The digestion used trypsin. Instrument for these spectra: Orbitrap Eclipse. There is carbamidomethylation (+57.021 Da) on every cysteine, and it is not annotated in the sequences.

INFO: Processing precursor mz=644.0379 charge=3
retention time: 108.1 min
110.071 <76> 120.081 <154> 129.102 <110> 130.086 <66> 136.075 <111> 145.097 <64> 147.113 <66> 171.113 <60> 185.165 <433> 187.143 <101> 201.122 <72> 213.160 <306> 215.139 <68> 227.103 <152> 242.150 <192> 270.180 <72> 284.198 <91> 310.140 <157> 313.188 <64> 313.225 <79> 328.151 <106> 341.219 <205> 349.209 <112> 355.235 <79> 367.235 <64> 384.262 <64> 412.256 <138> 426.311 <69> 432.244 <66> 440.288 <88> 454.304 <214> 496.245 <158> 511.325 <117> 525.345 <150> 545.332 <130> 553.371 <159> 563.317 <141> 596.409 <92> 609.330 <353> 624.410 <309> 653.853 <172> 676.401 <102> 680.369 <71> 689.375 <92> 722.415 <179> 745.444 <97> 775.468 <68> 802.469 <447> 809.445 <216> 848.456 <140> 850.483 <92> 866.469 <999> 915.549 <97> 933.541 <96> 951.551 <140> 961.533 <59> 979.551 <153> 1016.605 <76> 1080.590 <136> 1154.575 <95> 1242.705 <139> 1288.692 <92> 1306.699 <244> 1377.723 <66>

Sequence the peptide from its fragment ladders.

Precursor neutral mass is 1929.092 Da (m/z 644.0379, charge state 3+).

y-ion ladder, read starting at the C-terminus, from H2O plus a proton (19.018):
y1 147.113: +128.095 = K
y3 349.209: +202.096 = perhaps A + M, or T + T (order unknown)
y4 496.245: +147.036 = M(+15.99)
y5 609.330: +113.085 = L/I
y6 722.415: +113.085 = L/I
y7 809.445: +87.030 = S
y8 866.469: +57.024 = G
y9 979.551: +113.082 = L/I
y10 1080.590: +101.039 = T
y12 1306.699: +226.109 = perhaps E + P (order unknown)
y13 1377.723: +71.024 = A
The gap from the last y ion to the whole peptide (MH+) is 552.38, which corresponds to a gap, not read here

b series (read from the N-terminus; start 1.007, a proton):
b2 213.160: +212.153 = perhaps L/I + V (order unknown)
b3 284.198: +71.038 = A
b4 341.219: +57.021 = G
b5 454.304: +113.085 = L/I
b6 553.371: +99.067 = V
b7 624.410: +71.039 = A
b(n) 951.551: +327.141 = a gap, not read here

The steps fix [gap 212.153]AGLVA[gap 226.109]TLGSLLM[Oxidation][gap 202.096]K, where a mass stands for residues that they leave open. L is written for L/I.

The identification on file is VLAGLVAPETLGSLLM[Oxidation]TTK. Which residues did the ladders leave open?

The gap of 212.153 is VL, calculated 212.152.
The gap of 226.109 is PE, calculated 226.095.
The gap of 202.096 is TT, calculated 202.095.
Its calculated mass is 1929.086 Da, and the precursor gives 1929.092.

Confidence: very high, 99%
Ions assigned: 129.10 -> y1-H2O, 130.09 -> y1-NH3, 147.11 -> y1, 171.11 -> int GL, 185.17 -> a2, 187.14 -> int TL-CO, 201.12 -> int SL, 213.16 -> b2, 215.14 -> int TL, 227.10 -> int PE, 242.15 -> int LAG, 270.18 -> int GLV, 284.20 -> b3, 310.14 -> int PET-H2O, 313.23 -> a4, 328.15 -> int PET, 341.22 -> b4, 349.21 -> y3, 355.24 -> int LAGL, 426.31 -> a5, 432.24 -> y4-CH4SO, 454.30 -> b5, 496.25 -> y4, 545.33 -> y5-CH4SO, 553.37 -> b6, 609.33 -> y5, 624.41 -> b7, 653.85 -> y12++, 680.37 -> y13-H2O++, 689.38 -> y13++, 722.42 -> y6, 745.44 -> y7-CH4SO, 802.47 -> y8-CH4SO, 809.45 -> y7, 848.46 -> y8-H2O, 866.47 -> y8, 915.55 -> y9-CH4SO, 933.54 -> b10-H2O, 951.55 -> b10, 961.53 -> y9-H2O, 979.55 -> y9, 1016.61 -> y10-CH4SO, 1080.59 -> y10, 1242.71 -> y12-CH4SO, 1288.69 -> y12-H2O, 1306.70 -> y12, 1377.72 -> y13
Apparently also in the isolation window: TAESSLHSIVEVLSTLSR, 3+, precursor 643.68. Ions: 563.32 -> y5, 676.40 -> y6, 775.47 -> y7, 1154.58 -> b11